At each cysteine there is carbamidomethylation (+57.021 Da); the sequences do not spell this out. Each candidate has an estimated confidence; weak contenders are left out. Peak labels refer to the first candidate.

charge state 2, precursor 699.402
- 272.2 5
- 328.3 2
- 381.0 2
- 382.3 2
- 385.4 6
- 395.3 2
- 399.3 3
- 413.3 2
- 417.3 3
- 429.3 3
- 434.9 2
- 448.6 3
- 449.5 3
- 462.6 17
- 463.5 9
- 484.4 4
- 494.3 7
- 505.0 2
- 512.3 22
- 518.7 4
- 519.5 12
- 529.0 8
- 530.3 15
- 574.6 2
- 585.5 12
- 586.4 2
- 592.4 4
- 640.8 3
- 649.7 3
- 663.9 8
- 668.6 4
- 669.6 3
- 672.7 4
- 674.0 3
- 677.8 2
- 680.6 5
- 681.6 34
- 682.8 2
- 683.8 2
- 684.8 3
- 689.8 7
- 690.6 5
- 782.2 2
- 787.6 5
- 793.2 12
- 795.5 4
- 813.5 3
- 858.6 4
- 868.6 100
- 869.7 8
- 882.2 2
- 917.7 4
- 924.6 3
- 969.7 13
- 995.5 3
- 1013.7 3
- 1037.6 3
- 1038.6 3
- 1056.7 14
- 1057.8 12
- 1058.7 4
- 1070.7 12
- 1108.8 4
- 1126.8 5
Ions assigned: 272.2: y2 | 328.3: b3 | 385.4: y3 | 429.3: b4 | 434.9: y8^2 | 484.4: y4 | 512.3: b5-H2O | 530.3: b5 | 585.5: y5 | 586.4: y5 M+1 | 592.4: y11^2 | 795.5: b8-H2O | 813.5: b8 | 868.6: y8 | 869.7: y8 M+1 | 969.7: y9 | 1013.7: b10 | 1070.7: y10 | 1108.8: b11-H2O | 1126.8: b11
ID: VDITTPSVTVIPR - near certain, 99%
Modifications: none; Share of listed intensity explained: 49%; Cleavages seen: 8 of 12; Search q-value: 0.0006; Protein match: Flagellar motor switch phosphatase FliY (fliY, P24073); Species: Bacillus subtilis; Measured neutral mass: 1396.789 Da; Order not shown by the fragments: V1-D2, P6-V8, P12-R13

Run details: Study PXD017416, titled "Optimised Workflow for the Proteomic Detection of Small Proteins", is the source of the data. Sampled organism(s): Bacillus subtilis subsp. subtilis str. 168. Sample conditions: strain: 168 trp+; material: cells (intracellular proteins); extract: Lys-C digest; method: LTQ Orbitrap Elite, CID. Fragmented by CID. MS2 resolution: low (0.5 m/z tolerance).